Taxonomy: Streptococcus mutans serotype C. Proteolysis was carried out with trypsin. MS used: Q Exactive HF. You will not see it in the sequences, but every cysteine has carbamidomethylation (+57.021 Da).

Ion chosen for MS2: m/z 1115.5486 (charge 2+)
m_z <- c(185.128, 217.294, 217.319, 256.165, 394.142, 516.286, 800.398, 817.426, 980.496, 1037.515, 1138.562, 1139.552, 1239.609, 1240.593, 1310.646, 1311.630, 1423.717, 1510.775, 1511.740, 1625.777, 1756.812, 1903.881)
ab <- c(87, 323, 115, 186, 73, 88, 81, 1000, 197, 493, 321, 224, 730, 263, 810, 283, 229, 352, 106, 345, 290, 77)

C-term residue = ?
The residue is arginine (R).

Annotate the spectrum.
b2 185.128, b3 256.165, FMD internal 394.142, y5 516.286, y8-NH3 800.398, y8 817.426, y9 980.496, y10 1037.515, y11 1138.562, y12 1239.609, y13 1310.646, y14 1423.717, y15 1510.775, y16 1625.777, y17 1756.812, y18 1903.881

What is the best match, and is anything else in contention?
- LAAAFMDSLATTGYPGFGNGLR: 99%

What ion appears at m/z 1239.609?
Ion y12 is the peak at m/z 1239.609: the last 12 residues (TTGYPGFGNGLR), charge 1+.

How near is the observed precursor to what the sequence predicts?
Taking 1115.5517 as the calculated m/z, the error equals -2.8 ppm.

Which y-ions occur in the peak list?
y5, y8, y9, y10, y11, y12, y13, y14, y15, y16, y17 and y18.

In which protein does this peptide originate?
Alpha-1,4 glucan phosphorylase (IGS65_001035, A0AAX1K3M9), residues 120 to 141.